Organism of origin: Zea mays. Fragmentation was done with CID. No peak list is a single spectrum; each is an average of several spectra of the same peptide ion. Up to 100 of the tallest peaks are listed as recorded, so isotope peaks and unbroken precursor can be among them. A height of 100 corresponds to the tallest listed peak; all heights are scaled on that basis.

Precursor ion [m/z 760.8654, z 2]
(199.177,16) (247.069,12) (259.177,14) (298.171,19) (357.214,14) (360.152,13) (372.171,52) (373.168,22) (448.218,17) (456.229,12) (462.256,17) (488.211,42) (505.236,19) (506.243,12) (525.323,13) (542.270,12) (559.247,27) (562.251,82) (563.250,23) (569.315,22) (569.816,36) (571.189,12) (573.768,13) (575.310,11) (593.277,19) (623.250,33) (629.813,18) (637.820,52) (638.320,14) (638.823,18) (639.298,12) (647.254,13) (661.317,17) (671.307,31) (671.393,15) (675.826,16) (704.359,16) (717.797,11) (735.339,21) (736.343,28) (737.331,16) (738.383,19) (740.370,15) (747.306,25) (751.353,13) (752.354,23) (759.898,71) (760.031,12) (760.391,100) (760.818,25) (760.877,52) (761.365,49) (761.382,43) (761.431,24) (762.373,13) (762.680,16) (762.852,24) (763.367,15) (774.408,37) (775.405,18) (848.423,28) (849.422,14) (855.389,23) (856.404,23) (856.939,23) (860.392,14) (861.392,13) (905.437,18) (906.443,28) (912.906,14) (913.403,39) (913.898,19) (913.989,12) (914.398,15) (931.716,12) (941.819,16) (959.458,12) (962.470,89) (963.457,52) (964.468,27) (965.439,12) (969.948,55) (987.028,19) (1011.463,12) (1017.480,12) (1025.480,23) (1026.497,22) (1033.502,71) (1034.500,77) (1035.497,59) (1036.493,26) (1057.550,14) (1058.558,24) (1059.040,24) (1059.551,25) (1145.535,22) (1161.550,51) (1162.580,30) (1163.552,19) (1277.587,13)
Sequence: N(deam)MLQAGMIVGGWDK (confident, 99%)
Molecular formula: C66H105N17O20S2 | Monoisotopic mass: 1519.7163 Da | Share of listed intensity explained: 37% | Bond coverage: 10 of 13 | Order taken from the database: N1-M2, W12-K14
Explained peaks: 247.069 [b2] | 360.152 [b3] | 448.218 [y3] | 488.211 [b4] | 505.236 [y4] | 506.243 [y4 M+1] | 559.247 [b5] | 562.251 [y5] | 563.250 [y5 M+1] | 637.820 [y12 2+] | 638.320 [y12 2+ M+1] | 638.823 [y12 2+ M+2] | 661.317 [y6] | 747.306 [b7] | 752.354 [prec-NH3 2+] | 774.408 [y7] | 775.405 [y7 M+1] | 860.392 [b8] | 861.392 [b8 M+1] | 905.437 [y8] | 959.458 [b9] | 962.470 [y9] | 963.457 [y9 M+1] | 964.468 [y9 M+2] | 1033.502 [y10] | 1034.500 [y10 M+1] | 1035.497 [y10 M+2] | 1036.493 [y10 M+3] | 1161.550 [y11]